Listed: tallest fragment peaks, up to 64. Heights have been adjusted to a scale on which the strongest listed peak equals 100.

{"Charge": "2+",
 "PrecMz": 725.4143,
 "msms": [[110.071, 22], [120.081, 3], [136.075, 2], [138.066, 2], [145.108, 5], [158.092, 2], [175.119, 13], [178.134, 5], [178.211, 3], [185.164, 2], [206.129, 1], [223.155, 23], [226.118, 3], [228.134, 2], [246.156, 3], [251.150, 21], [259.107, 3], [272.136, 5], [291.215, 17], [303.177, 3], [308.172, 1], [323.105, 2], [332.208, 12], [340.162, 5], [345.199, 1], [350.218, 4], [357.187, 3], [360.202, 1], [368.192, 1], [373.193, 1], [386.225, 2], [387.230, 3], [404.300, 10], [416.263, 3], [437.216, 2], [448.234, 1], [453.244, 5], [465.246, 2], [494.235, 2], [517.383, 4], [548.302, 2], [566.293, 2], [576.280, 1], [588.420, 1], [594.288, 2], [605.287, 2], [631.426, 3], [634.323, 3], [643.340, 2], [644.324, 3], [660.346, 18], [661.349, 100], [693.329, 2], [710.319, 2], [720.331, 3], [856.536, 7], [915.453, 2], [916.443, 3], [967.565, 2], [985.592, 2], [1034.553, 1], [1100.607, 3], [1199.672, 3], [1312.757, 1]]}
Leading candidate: HLVDEPQNLIK(itraq4)
Confidence: 99%
Mods: an iTRAQ 4-plex tag on K11
Formula: C62[13C]3H108N17[15N]O19
Theoretical neutral mass: 1448.8109 Da
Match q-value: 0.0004
Species: Bos taurus
Precursor neutral mass: 1448.814 Da
Residues the ladder does not order: P6-Q7
Annotation: 223.155 a2 | 110.071 immonium H | 251.150 b2 | 291.215 y1 | 332.208 b3-H2O | 404.300 y2 | 856.536 y6 | 145.108 intact tag | 340.162 internal-PQN | 453.244 internal-PQNL | 517.383 y3 | 350.218 b3 | 631.426 y4 | 1199.672 y9 | 1100.607 y8 | 594.288 b5 | 465.246 b4 | 566.293 a5 | 967.565 y7-H2O | 576.280 b5-H2O | 1312.757 y10

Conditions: Biological source: Mus musculus. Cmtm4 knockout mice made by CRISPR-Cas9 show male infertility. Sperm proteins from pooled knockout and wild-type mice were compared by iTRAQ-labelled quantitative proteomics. Sample conditions: material: sperm; itraq mix: Cmtm4 knockout and wild type. Digestion protease: trypsin. The instrument was Q Exactive.